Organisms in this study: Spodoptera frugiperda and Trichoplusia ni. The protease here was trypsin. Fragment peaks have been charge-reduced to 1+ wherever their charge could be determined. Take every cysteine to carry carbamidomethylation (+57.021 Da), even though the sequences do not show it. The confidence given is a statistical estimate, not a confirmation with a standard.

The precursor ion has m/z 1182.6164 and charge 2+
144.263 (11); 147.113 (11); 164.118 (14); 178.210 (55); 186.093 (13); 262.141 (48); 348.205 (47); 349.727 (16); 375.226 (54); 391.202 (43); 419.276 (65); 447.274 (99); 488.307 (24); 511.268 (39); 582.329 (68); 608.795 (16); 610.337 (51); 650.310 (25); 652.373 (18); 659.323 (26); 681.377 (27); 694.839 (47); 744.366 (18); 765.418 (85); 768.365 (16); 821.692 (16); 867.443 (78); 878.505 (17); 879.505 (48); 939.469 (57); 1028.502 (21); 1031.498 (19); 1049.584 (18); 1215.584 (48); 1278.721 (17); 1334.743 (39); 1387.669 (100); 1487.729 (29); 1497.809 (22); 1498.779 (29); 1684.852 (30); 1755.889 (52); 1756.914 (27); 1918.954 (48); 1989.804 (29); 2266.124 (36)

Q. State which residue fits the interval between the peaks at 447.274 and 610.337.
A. They sit 163.063 apart, and that matches tyrosine (Y) (residue mass 163.063).

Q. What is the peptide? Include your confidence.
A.
  VPLHYAADYGQTAVLNYLLDK | high

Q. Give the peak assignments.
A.
m/z 147.113: y1
m/z 262.141: y2
m/z 348.205: int. PLH
m/z 375.226: y3
m/z 391.202: int. LNY
m/z 419.276: a4
m/z 447.274: b4
m/z 488.307: y4
m/z 511.268: int. PLHY
m/z 610.337: b5
m/z 650.310: b12-NH3++
m/z 681.377: b6
m/z 765.418: y6
m/z 867.443: b8
m/z 878.505: y7
m/z 1215.584: b11
m/z 1334.743: y12
m/z 1387.669: b13
m/z 1497.809: y13

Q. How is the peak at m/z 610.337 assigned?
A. The ion observed at m/z 610.337 is b5. It represents the first 5 residues (VPLHY), charge 1+.

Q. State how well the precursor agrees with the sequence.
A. A theoretical m/z of 1182.6154 puts the error at +0.9 ppm.

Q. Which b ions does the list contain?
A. b4, b5, b6, b8, b11 and b13.